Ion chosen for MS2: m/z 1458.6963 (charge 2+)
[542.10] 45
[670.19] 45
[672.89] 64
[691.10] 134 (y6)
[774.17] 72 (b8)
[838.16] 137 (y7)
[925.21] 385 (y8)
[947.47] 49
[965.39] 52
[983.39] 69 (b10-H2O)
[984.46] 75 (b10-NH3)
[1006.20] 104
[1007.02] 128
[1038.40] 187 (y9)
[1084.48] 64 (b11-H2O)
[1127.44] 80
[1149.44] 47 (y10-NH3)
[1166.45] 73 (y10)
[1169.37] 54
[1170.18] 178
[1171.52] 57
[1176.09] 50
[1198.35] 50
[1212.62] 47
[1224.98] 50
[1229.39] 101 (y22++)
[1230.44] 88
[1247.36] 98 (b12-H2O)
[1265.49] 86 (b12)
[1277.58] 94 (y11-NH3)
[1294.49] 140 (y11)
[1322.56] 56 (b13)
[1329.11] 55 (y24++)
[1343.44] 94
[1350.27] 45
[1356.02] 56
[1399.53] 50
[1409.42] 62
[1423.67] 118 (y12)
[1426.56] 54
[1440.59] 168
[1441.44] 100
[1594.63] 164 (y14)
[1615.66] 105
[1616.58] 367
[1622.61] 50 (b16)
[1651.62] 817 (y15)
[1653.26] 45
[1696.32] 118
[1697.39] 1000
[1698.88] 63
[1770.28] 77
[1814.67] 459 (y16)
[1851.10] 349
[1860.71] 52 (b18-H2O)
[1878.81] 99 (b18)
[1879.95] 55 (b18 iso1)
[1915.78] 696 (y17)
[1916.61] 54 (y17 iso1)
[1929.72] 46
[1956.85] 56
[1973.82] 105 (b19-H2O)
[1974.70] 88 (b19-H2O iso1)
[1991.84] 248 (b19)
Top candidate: GTTSISQVNLTYGGNEQQLSFTQDEAK
Confidence: 99%
Lower-ranked matches: none
Mods: none; Theoretical neutral mass: 2915.3785 Da; Backbone bonds with an ion: 14 of 26; Stretches of unproven order: G1-T3, S4-I5, S6-V8, N9-L10, G14-N15, T22-K27

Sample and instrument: Proteins were cut into peptides with trypsin. The spectra come from Orbitrap Fusion Lumos, and fragmentation was by CID. MS2 resolution: low (0.5 m/z tolerance).